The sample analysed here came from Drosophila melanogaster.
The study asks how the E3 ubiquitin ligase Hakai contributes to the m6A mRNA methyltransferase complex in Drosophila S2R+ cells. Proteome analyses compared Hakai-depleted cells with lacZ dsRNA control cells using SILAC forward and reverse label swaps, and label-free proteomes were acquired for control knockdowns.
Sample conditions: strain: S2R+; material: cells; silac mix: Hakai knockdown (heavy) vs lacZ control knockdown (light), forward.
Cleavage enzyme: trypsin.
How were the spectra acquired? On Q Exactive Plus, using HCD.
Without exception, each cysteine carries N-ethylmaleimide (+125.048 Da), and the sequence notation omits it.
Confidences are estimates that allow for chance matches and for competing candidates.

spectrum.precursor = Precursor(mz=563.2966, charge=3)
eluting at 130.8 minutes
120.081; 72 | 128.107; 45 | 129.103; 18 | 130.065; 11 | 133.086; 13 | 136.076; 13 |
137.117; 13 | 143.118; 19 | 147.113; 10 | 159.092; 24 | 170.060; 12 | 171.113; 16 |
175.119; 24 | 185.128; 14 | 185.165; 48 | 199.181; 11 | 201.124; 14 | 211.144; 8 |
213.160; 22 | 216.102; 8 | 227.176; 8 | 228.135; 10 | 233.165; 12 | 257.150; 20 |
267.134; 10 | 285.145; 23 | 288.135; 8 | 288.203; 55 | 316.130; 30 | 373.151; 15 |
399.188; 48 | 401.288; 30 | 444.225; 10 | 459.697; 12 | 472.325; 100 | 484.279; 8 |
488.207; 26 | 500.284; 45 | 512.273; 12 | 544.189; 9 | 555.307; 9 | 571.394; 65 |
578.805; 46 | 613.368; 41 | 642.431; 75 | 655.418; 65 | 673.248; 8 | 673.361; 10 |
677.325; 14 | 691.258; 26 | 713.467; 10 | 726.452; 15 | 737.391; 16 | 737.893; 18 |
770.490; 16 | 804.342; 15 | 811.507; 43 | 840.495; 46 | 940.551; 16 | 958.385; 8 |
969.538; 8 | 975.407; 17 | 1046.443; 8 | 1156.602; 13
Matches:
1. FPSDEDLNGAAVALLR [0.99]
PTMs: none; Chemical formula: C74H118N20O25; Backbone bonds with an ion: 10 of 15; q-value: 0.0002; Species: Drosophila melanogaster; Order not fixed by the main ion series: F1-D6
Ion assignments: 120.081 immonium F | 175.119 y1 | 288.203 y2 | 401.288 y3 | 472.325 y4 | 544.189 internal PSDED | 571.394 y5 | 642.431 y6 | 673.248 b6-H2O | 691.258 b6 | 713.467 y7 | 770.490 y8 | 804.342 b7 | 958.385 b9-NH3 | 975.407 b9 | 1046.443 b10